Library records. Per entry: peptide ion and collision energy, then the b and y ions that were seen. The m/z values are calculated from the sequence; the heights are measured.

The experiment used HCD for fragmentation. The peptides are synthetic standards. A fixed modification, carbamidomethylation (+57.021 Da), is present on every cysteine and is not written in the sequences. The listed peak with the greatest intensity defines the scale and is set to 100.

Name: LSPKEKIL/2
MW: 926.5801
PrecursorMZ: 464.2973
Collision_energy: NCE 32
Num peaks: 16
132.102 17 y(1)
201.123 23 b(2)
245.186 7 y(2)
315.713 3 y(5)^2
342.208 5 b(6)^2
364.239 100 y(6)^2
373.281 6 y(3)
398.750 5 b(7)^2
407.755 25 y(7)^2
502.324 9 y(4)
555.314 3 b(5)
630.419 12 y(5)
683.409 11 b(6)
727.471 33 y(6)
796.493 5 b(7)
814.503 7 y(7)

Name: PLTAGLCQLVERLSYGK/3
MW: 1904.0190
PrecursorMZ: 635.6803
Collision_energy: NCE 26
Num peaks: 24
147.113 4 y(1)
204.134 4 y(2)
211.144 36 b(2)
312.192 11 b(3)
362.211 1 y(6)^2
367.198 3 y(3)
383.229 4 b(4)
440.250 1 b(5)
454.230 1 y(4)
476.267 1 y(8)^2
553.334 2 b(6)
567.314 1 y(5)
596.838 1 y(10)^2
676.853 4 y(11)^2
733.395 5 y(12)^2
761.906 22 y(13)^2
797.424 21 y(14)^2
841.424 2 b(8)
847.948 100 y(15)^2
852.457 2 y(7)
879.964 1 b(16)^2
904.490 19 y(16)^2
951.526 2 y(8)
1064.610 1 y(9)

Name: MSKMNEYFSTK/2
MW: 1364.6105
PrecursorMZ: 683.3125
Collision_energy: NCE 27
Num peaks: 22
147.113 12 y(1)
219.080 8 b(2)
248.160 15 y(2)
335.193 26 y(3)
347.175 16 b(3)
478.215 20 b(4)
482.261 18 y(4)
574.276 95 y(9)^2
592.258 4 b(5)
610.260 2 b(10)^2
617.792 68 y(10)^2
645.324 24 y(5)
721.301 7 b(6)
774.367 14 y(6)
884.364 6 b(7)
888.410 60 y(7)
1019.450 100 y(8)
1031.432 6 b(8)
1118.464 4 b(9)
1147.545 21 y(9)
1219.512 4 b(10)
1234.577 22 y(10)

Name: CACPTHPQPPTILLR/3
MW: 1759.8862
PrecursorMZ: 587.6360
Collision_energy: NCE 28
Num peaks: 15
175.119 21 y(1)
232.075 35 b(2)
392.106 34 b(3)
405.266 49 y(7)^2
476.692 6 b(8)^2
517.821 16 y(9)^2
586.351 11 y(10)^2
636.875 5 y(11)^2
685.401 100 y(12)^2
712.472 13 y(6)
727.265 5 b(6)
765.417 90 y(13)^2
800.935 32 y(14)^2
809.524 66 y(7)
1034.636 46 y(9)

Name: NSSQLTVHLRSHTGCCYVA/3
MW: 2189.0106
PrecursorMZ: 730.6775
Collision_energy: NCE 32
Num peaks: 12
189.123 11 y(2)
202.082 24 b(2)
530.257 3 b(5)
730.373 100 b(7)
830.888 4 y(14)^2
839.908 8 b(15)^2
887.430 19 y(15)^2
919.923 19 b(16)^2
951.459 4 y(16)^2
994.975 12 y(17)^2
1001.455 23 b(17)^2
1038.491 4 y(18)^2

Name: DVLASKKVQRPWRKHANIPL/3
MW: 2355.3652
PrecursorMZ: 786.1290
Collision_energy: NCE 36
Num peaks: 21
132.102 1 y(1)
215.103 53 b(2)
229.155 100 y(2)
328.187 24 b(3)
399.224 5 b(4)
486.256 2 b(5)
563.341 5 b(10)^2
694.407 3 y(11)^2
742.446 6 b(7)
758.436 6 y(12)^2
792.473 2 y(7)
807.971 11 y(13)^2
872.018 15 y(14)^2
936.066 11 y(15)^2
951.053 4 b(16)^2
979.582 33 y(16)^2
1008.074 19 b(17)^2
1015.100 51 y(17)^2
1064.616 7 b(18)^2
1071.642 30 y(18)^2
1231.706 5 y(10)

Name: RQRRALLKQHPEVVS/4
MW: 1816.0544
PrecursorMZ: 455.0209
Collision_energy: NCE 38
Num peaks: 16
106.050 78 y(1)
205.118 11 y(2)
285.167 2 b(2)
299.188 4 b(4)^2
429.934 66 b(10)^3
441.268 2 b(3)
447.791 3 b(7)^2
459.605 7 y(12)^3
462.285 13 b(11)^3
505.299 100 b(12)^3
511.838 6 b(8)^2
538.322 53 b(13)^3
571.345 5 b(14)^3
575.868 16 b(9)^2
644.397 46 b(10)^2
757.445 6 b(12)^2

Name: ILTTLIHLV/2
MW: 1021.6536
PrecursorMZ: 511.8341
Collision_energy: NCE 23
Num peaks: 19
118.086 1 y(1)
227.175 46 b(2)
231.170 2 y(2)
328.223 7 b(3)
368.229 11 y(3)
396.753 1 b(7)^2
398.750 5 y(7)^2
429.271 3 b(4)
453.295 2 b(8)^2
455.292 1 y(8)^2
481.313 11 y(4)
542.355 3 b(5)
594.397 7 y(5)
655.439 1 b(6)
695.445 16 y(6)
792.498 3 b(7)
796.493 100 y(7)
905.582 1 b(8)
909.577 13 y(8)

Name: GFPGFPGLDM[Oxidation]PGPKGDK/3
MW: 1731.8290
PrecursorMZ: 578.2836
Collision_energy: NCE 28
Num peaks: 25
147.113 3 y(1)
205.097 5 b(2)
262.140 1 y(2)
302.150 20 b(3)
319.161 3 y(3)
349.695 4 y(7)^2
359.171 2 b(4)
423.213 4 y(8)^2
480.726 1 y(9)^2
506.240 4 b(5)
537.268 1 y(10)^2
544.309 2 y(5)
565.779 6 y(11)^2
601.330 1 y(6)
614.306 100 y(12)^2
660.314 1 b(7)
687.840 9 y(13)^2
698.383 10 y(7)
716.350 11 y(14)^2
764.877 32 y(15)^2
845.419 5 y(8)
960.445 2 y(9)
1073.530 1 y(10)
1130.551 1 y(11)
1227.604 3 y(12)

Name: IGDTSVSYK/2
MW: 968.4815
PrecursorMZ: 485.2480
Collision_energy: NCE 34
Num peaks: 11
147.113 15 y(1)
171.113 19 b(2)
286.140 7 b(3)
310.176 20 y(2)
397.208 45 y(3)
496.277 11 y(4)
583.309 14 y(5)
684.356 25 y(6)
799.383 26 y(7)
823.383 1 b(8)
856.405 100 y(8)

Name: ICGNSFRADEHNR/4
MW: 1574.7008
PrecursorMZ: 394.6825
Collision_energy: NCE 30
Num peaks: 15
175.119 56 y(1)
213.614 21 y(3)^2
278.135 14 y(4)^2
289.162 25 y(2)
415.862 7 y(10)^3
426.221 24 y(3)
449.218 10 y(7)^2
522.752 24 y(8)^2
555.263 22 y(4)
566.268 87 y(9)^2
623.290 75 y(10)^2
644.280 8 b(11)^2
651.800 100 y(11)^2
670.290 9 y(5)
741.327 9 y(6)

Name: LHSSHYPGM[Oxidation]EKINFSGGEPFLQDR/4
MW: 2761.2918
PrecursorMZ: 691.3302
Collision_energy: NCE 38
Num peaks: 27
175.119 48 y(1)
251.150 55 b(2)
281.640 5 b(5)^2
290.146 10 y(2)
338.182 11 b(3)
363.172 3 b(6)^2
388.208 41 y(6)^2
418.204 30 y(3)
425.214 4 b(4)
440.209 3 b(8)^2
513.727 2 b(9)^2
531.289 71 y(4)
562.273 23 b(5)
578.248 3 b(10)^2
620.290 2 b(17)^3
642.296 2 b(11)^2
678.357 64 y(5)
725.337 35 b(6)
775.410 100 y(6)
904.452 3 y(7)
961.474 4 y(8)
1018.495 13 y(9)
1019.489 8 y(18)^2
1105.527 9 y(10)
1155.489 3 b(10)
1252.596 3 y(11)
1366.639 4 y(12)